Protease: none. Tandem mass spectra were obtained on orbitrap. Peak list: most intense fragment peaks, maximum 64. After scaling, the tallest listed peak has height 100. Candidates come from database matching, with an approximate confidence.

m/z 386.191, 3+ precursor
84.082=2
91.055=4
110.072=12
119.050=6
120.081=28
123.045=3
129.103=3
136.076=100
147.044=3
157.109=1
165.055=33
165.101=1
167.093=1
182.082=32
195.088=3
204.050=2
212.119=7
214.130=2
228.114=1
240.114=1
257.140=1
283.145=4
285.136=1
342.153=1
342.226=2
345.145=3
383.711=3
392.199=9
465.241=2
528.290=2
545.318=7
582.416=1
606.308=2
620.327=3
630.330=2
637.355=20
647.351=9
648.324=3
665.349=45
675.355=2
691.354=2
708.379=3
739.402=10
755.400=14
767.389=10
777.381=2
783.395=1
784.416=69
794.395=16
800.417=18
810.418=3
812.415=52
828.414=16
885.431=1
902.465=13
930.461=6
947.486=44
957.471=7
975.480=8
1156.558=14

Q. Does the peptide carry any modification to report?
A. No, there is none to report.

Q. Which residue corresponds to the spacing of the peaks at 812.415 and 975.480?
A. gap=163.065; residue=tyrosine (Y); residue mass=163.063

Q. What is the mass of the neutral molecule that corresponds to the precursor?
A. From (m/z − 1.00728) × 3 we get 1155.551 Da.

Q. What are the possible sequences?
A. {"RGKEGHFYY": "confident"}

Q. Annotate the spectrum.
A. imm. Y 136.076; b7 812.415; b6 665.349; a8 947.486; y1 182.082; imm. F 120.081; a6 637.355; precursor 1156.558; imm. H 110.072; b8 975.480; b8-H2O 957.471; b6-NH3 648.324; y2 345.145; int GH 195.088; b5 528.290; imm. K-NH3 84.082; b2 214.130; b3 342.226; int GH-CO 167.093; int HF 285.136; int HF-CO 257.140

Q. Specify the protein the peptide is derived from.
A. Phospholipid transfer protein (PLTP, P55058), residues 55 to 63.